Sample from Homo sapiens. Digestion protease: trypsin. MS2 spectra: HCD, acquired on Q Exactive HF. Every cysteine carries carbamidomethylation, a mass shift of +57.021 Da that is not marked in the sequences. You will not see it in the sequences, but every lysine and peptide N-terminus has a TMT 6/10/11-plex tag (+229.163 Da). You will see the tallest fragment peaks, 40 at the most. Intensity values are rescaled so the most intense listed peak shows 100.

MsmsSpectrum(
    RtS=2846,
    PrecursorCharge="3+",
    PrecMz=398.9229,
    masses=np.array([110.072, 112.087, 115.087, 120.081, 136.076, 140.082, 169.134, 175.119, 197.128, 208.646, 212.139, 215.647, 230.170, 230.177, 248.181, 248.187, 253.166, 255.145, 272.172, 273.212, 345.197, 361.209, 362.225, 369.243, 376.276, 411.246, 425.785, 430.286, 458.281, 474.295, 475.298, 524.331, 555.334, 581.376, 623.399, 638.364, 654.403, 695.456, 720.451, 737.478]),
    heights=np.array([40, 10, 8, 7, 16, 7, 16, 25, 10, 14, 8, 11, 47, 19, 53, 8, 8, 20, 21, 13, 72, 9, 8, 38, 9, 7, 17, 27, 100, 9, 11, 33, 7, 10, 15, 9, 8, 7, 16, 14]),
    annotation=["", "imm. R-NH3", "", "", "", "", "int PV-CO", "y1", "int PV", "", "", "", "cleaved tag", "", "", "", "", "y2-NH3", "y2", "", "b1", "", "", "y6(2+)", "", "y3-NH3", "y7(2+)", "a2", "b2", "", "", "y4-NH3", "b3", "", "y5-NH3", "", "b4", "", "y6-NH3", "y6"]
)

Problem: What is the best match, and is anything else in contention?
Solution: DIPVLRPR
Estimated confidence: very high, 99%

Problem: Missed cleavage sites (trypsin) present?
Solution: Count: 0.

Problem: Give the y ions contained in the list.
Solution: y1, y2, y6 and y7.